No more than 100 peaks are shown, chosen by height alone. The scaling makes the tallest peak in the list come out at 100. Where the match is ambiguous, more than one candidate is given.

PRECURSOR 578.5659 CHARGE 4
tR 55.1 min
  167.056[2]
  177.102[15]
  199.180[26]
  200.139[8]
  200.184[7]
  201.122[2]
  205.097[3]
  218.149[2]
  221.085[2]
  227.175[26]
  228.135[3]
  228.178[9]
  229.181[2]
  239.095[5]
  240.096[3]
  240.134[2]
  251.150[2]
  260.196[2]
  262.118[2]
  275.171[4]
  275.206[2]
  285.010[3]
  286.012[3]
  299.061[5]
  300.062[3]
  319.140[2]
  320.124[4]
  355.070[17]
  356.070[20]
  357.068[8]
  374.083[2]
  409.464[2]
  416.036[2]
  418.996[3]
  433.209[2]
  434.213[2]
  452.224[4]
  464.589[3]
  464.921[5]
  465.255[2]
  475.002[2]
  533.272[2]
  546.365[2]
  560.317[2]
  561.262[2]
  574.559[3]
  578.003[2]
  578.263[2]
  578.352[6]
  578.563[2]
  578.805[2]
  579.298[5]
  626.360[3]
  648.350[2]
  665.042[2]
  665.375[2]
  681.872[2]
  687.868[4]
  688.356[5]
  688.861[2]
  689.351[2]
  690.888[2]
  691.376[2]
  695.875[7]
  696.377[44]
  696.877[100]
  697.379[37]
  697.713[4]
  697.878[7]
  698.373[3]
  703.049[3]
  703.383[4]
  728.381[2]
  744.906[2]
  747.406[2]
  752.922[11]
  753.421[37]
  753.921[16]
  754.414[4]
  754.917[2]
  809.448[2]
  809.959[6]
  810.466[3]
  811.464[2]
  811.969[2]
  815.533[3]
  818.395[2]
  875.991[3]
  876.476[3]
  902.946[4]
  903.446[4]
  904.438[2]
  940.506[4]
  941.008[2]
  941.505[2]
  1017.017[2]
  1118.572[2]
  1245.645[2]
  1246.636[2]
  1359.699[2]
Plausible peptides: {"KGFNLEELEKNNAHSIQVLK": 0.90}
Modified residues: none; Formula: C102H167N29O32; Precursor error: +0.6 ppm; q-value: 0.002; Protein: Guanine nucleotide-binding protein-like 3 (Gnl3, Q8CI11); Protein positions: 420-439; Taxon: Mus musculus; Measured neutral mass: 2310.234 Da
Identified fragments: 260.196 = y2 | 560.317 = b5 | 578.563 = prec 4+ | 626.360 = y11 2+ | 681.872 = y12-H2O 2+ | 689.351 = b6 | 690.888 = y12 2+ | 728.381 = y19 3+ | 818.395 = b7 | 876.476 = y15 2+

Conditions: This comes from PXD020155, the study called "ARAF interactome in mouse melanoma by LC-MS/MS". Organism(s): Mus musculus. Conditions of this sample: strain: NRAS-mutated mouse melanoma cells; material: cultured melanoma cells; medium: HAM F-12 with 10% fetal bovine serum; extract: anti-ARAF immunoprecipitation, on-bead tryptic digest. Protein cleavage by trypsin. Note that the data were acquired on Q Exactive HF-X with HCD fragmentation.